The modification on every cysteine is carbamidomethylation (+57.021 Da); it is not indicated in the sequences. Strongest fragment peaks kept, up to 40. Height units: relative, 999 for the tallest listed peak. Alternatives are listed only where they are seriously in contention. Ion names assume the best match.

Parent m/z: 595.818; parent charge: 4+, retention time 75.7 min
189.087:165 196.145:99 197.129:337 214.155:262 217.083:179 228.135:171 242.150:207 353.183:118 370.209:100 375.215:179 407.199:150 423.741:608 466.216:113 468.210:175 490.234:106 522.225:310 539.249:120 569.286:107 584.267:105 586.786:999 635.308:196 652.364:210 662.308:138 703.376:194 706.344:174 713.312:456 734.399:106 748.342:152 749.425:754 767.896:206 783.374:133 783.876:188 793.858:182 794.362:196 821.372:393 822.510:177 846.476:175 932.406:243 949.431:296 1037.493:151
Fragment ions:
y6: 652.36
y7: 749.43
y7^2+: 375.22
y8: 846.48
y8^2+: 423.74
b3: 242.15
b4: 370.21
b13^2+: 703.38
b14^2+: 767.90
b4-17: 353.18
a3: 214.16
int PSSAF: 490.23
int PKQDD: 584.27
int PKQDDE: 713.31
Proposed sequence: AAVQKPVQPKQDDEPPSSAFIK
Estimated probability: 90%
Calculated mass: 2379.2434 Da
Bonds covered: 6 of 21
Protein match: Small ribosomal subunit protein uS15m (Mrps15, Q9DC71)
Organism: Mus musculus
Precursor neutral mass: 2379.243 Da
Residues whose order the peaks leave open: A1-V3, K5-D13, S17-K22

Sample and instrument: Organism of origin: Mus musculus. Sample details: material: primary hepatocytes; genotype: liver-specific Cluh knockout. Proteins were subjected to digestion with trypsin. The spectra come from Q Exactive, and fragmentation was by HCD.